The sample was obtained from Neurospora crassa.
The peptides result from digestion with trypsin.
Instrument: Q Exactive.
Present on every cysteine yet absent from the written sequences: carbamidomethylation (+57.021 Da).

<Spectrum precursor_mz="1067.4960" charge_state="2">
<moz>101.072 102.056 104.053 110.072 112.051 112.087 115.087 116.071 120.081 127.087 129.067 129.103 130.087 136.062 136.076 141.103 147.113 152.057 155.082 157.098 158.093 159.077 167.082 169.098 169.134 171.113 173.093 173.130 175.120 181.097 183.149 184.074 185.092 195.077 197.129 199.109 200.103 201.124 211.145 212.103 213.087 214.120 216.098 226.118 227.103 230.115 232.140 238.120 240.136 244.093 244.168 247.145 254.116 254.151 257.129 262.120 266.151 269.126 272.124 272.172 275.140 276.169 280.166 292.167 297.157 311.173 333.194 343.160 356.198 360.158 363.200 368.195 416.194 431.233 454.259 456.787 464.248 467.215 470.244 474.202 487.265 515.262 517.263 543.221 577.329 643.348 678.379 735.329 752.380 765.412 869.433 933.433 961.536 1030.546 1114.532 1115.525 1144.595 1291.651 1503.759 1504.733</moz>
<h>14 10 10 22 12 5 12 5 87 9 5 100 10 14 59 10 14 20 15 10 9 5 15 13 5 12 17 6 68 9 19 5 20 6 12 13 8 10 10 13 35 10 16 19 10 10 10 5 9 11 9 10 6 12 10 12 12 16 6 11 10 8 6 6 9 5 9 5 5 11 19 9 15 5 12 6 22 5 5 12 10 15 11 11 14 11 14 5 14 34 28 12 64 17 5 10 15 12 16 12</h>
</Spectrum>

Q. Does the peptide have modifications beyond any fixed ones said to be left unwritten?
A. Yes, list phosphorylation on S11.

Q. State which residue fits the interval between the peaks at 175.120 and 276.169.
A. The difference is 101.049, which corresponds to threonine (T), residue mass 101.048.

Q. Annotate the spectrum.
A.
| m/z | ion |
|---|---|
| 175.120 | y1 +R |
| 276.169 | y2 +T |
| 363.200 | y3 +S |
| 464.248 | y4 +T |
| 577.329 | y5 +L |
| 678.379 | y6 +T |
| 765.412 | y7 +S |
| 961.536 | y9 +PV |
| 173.093 | b2 +AT |
| 158.093 | y1-NH3 |
| 1030.546 | y10-H3PO4 |
| 1144.595 | y11-H3PO4 |
| 1503.759 | y14-H3PO4 |
| 752.380 | y14-H3PO4^2 |
| 155.082 | b2-H2O |
| 254.151 | b3-H2O |
| 311.173 | b4-H2O |
| 368.195 | b5-H2O |
| 515.262 | b6-H2O |
| 244.168 | a3 |
| 214.120 | int VGG |
| 262.120 | int GGF |
| 360.158 | int FPD |
| 474.202 | int PDFN |
| 112.087 | imm(R-NH3) |
| 120.081 | imm(F) |

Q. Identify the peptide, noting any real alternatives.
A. ATVGGFPDFNS[+79.9663]PVSTLTSTR
Confidence in the match: almost certain

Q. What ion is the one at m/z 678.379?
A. Ion y6 is the peak at m/z 678.379: the last 6 residues (TLTSTR), charge 1+.

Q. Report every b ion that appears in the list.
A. b2.

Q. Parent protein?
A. Glucan 1, 4-alpha-glucosidase (NCU01085, Q1K887), residues 673 to 692.

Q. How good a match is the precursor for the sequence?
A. A theoretical m/z of 1067.4963 puts the error at -0.2 ppm.